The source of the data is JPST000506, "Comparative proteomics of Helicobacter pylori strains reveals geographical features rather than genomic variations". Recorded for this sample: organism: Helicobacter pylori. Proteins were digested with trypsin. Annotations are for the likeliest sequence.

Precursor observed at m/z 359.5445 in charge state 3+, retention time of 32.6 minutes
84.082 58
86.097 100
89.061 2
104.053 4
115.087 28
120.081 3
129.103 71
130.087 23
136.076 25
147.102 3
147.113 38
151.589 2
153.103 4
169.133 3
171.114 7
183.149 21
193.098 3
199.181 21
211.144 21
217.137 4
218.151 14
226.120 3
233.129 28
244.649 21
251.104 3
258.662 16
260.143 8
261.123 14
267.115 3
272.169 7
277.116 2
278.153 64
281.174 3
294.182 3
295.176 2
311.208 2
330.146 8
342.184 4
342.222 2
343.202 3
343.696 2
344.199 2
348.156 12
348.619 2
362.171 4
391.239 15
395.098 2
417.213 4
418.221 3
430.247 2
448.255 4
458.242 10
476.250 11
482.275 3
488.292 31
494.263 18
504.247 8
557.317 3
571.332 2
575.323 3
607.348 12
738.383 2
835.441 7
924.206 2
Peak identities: 147.113 [y1 +K]; 278.153 [y2 +M]; 391.239 [y3 +I]; 488.292 [y4 +P]; 244.649 [y4^2+]; 575.323 [y5 +S]; 738.383 [y6 +Y]; 835.441 [y7 +P]; 418.221 [y7^2+]; 482.275 [y8^2+ +K]; 295.176 [b5^2+]; 343.696 [b6^2+ +P]; 129.103 [y1-H2O]; 130.087 [y1-NH3]; 260.143 [y2-H2O]; 261.123 [y2-NH3]; 557.317 [y5-H2O]; 571.332 [b5-H2O]; 183.149 [PI-CO internal]; 211.144 [PI internal]; 251.104 [YS internal]; 330.146 [PYS-H2O internal]; 342.184 [PIM internal]; 348.156 [PYS internal]; 476.250 [KPYS internal]; 84.082 [immonium K-NH3]; 86.097 [immonium L/I]; 104.053 [immonium M]; 136.076 [immonium Y]
Proposed sequence: IKPYSPIMK
Chance of being right: 99%
Modified residues: none
Molecular formula: C51H85N11O12S
Precursor error: +1.6 ppm
Explained intensity: 71%
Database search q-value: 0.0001
Observed mass: 1075.612 Da
Order taken from the database: none